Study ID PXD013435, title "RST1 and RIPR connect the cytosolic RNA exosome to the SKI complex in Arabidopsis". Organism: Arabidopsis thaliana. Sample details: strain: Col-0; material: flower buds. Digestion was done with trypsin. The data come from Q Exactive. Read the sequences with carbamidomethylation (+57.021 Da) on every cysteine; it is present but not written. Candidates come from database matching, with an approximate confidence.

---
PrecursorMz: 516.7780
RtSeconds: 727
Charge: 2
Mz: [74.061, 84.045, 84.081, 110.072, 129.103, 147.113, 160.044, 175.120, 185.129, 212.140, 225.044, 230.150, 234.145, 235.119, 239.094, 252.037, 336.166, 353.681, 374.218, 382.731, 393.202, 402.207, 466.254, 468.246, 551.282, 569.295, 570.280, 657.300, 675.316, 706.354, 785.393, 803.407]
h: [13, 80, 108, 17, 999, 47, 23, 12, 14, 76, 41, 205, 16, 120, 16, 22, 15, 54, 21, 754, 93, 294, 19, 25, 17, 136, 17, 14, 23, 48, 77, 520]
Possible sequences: {"TKPHTFSSK": "99%"}
Molecular formula: C46H73N13O14
Precursor error: +1.4 ppm
Cleavages seen: 7 of 8
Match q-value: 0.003
Neutral mass: 1031.541 Da
Residues the ladder does not order: F6-S7
Matched peaks:
y1 147.113
y2 234.145
y4 468.246
y5 569.295
y6 706.354
y6++ 353.681
y7 803.407
y7++ 402.207
y8++ 466.254
b2 230.150
y1-H2O 129.103
y5-H2O 551.282
y7-H2O 785.393
y7-H2O++ 393.202
b2-H2O 212.140
a1 74.061
int(PH) 235.119
int(PHT) 336.166
int(PHTFSS) 657.300
imm K-NH3 84.081
imm H 110.072